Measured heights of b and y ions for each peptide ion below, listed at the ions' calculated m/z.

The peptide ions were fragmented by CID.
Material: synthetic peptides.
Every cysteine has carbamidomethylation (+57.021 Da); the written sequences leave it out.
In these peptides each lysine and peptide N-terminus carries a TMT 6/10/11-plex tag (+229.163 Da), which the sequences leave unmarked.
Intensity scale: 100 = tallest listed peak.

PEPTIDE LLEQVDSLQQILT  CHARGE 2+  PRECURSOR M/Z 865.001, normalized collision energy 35
343.254[25] [b1] / 456.338[37] [b2]
474.292[12] [y4] / 585.381[62] [b3]
602.351[25] [y5] / 713.440[50] [b4]
715.435[37] [y6] / 802.467[25] [y7]
812.508[87] [b5] / 917.494[12] [y8]
927.535[50] [b6] / 1014.567[12] [b7]
1127.651[100] [b8] / 1144.621[12] [y10]
1255.710[62] [b9] / 1383.768[37] [b10]
1386.747[12] [y12] / 1496.852[25] [b11]

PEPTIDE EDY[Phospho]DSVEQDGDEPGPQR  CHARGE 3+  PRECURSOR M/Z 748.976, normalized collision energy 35
277.656[7] [y5²⁺] / 303.178[3] [y2]
342.177[2] [y6²⁺] / 359.213[5] [b1]
399.691[2] [y7²⁺] / 400.230[10] [y3]
428.201[3] [y8²⁺] / 457.252[7] [y4]
474.240[4] [b2] / 485.715[2] [y9²⁺]
549.744[11] [y10²⁺] / 554.305[100] [y5]
614.265[18] [y11²⁺] / 663.800[9] [y12²⁺]
683.347[17] [y6] / 707.316[26] [y13²⁺]
717.269[70] [b3] / 764.829[4] [y14²⁺]
798.374[6] [y7] / 832.296[8] [b4]
855.396[13] [y8] / 886.344[5] [y15²⁺]
919.328[9] [b5] / 943.857[4] [y16²⁺]
970.422[18] [y9] / 1018.397[41] [b6]
1098.481[4] [y10] / 1147.439[22] [b7]
1227.524[3] [y11] / 1275.498[8] [b8]
1390.525[2] [b9] / 1691.616[4] [b12]

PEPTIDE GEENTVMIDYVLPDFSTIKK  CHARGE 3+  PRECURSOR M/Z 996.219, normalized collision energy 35
376.276[9] [y1] / 416.234[5] [b2]
423.812[2] [y3²⁺] / 474.336[4] [y4²⁺]
517.852[4] [y5²⁺] / 545.277[6] [b3]
591.387[52] [y6²⁺] / 648.900[3] [y7²⁺]
659.320[7] [b4] / 697.426[79] [y8²⁺]
733.534[17] [y2] / 753.968[33] [y9²⁺]
760.367[18] [b5] / 803.503[7] [y10²⁺]
846.618[7] [y3] / 859.436[74] [b6]
885.034[36] [y11²⁺] / 942.548[12] [y12²⁺]
947.665[11] [y4] / 1034.697[13] [y5]
1064.610[7] [y14²⁺] / 1103.560[16] [b8]
1114.144[1] [y15²⁺] / 1164.668[2] [y16²⁺]
1181.766[9] [y6] / 1218.587[48] [b9]
1221.690[7] [y17²⁺] / 1286.211[3] [y18²⁺]
1296.793[7] [y7] / 1306.190[10] [b19²⁺]
1350.732[2] [y19²⁺] / 1381.651[11] [b10]
1393.846[100] [y8] / 1480.719[16] [b11]
1506.930[14] [y9] / 1593.803[19] [b12]
1605.998[3] [y10] / 1805.883[5] [b14]

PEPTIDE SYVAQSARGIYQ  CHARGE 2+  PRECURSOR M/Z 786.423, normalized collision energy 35
310.140[7] [y2] / 317.202[13] [b1]
480.266[29] [b2] / 497.259[1] [y9²⁺]
546.793[26] [y10²⁺] / 575.314[16] [b9²⁺]
579.334[34] [b3] / 628.325[7] [y11²⁺]
631.856[51] [b10²⁺] / 636.346[9] [y5]
650.371[25] [b4] / 707.383[14] [y6]
713.388[100] [b11²⁺] / 794.416[10] [y7]
865.462[12] [b6] / 922.474[16] [y8]
936.499[8] [b7] / 993.511[50] [y9]
1092.600[27] [b8] / 1255.643[18] [y11]
1262.705[9] [b10] / 1425.769[6] [b11]

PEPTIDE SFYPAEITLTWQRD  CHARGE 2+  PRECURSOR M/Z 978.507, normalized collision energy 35
290.146[1] [y2] / 317.202[8] [b1]
418.204[2] [y3] / 460.235[2] [y7²⁺]
464.271[24] [b2] / 516.777[4] [y8²⁺]
581.299[2] [y9²⁺] / 604.284[7] [y4]
627.334[62] [b3] / 665.344[4] [y11²⁺]
705.331[10] [y5] / 724.387[6] [b4]
746.875[6] [y12²⁺] / 795.424[26] [b5]
818.416[11] [y6] / 820.409[10] [y13²⁺]
911.988[100] [b13²⁺] / 919.463[27] [y7]
924.466[42] [b6] / 1032.547[25] [y8]
1037.551[13] [b7] / 1138.598[18] [b8]
1161.590[12] [y9] / 1232.627[6] [y10]
1251.682[7] [b9] / 1329.680[79] [y11]
1352.730[11] [b10] / 1492.743[18] [y12]
1639.812[6] [y13] / 1666.868[2] [b12]